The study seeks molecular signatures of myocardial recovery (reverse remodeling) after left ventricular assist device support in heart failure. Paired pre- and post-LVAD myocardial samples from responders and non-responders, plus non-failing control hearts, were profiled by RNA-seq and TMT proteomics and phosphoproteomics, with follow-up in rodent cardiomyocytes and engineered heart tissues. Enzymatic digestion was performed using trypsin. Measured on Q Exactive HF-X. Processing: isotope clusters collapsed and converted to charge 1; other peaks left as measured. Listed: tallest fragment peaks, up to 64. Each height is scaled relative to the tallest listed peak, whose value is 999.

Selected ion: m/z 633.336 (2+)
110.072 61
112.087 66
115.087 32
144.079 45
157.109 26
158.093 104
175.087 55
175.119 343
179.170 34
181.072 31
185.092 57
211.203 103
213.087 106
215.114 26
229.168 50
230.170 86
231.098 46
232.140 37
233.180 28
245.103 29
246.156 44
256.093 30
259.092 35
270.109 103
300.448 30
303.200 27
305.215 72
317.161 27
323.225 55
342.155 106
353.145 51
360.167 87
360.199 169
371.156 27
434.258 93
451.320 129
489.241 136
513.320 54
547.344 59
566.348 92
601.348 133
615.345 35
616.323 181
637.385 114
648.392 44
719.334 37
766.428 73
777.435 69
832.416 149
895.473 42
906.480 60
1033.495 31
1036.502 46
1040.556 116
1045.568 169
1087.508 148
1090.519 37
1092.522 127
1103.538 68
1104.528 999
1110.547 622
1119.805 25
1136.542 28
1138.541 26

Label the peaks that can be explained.
* 175.119 = y1 +R
* 232.140 = y2 +G
* 360.199 = y3 +Q
* 489.241 = y4 +E
* 719.334 = y6 +TE
* 360.167 = y6++
* 832.416 = y7 +L
* 434.258 = b1 +(tmtpro)-E
* 547.344 = b2 +L
* 648.392 = b3 +T
* 777.435 = b4 +E
* 906.480 = b5 +E
* 157.109 = y1-H2O
* 158.093 = y1-NH3
* 215.114 = y2-NH3
* 112.087 = R-NH3 immonium
* 305.215 = tag ion

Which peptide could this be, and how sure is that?
(tmtpro)-ELTEEQGR
Probability: 99%

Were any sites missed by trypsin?
Missed cleavages: none.

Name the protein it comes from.
Enoyl-CoA hydratase domain-containing protein 3, mitochondrial (ECHDC3, Q96DC8), residues 111 to 118.

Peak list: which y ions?
y1, y2, y3, y4, y6 and y7.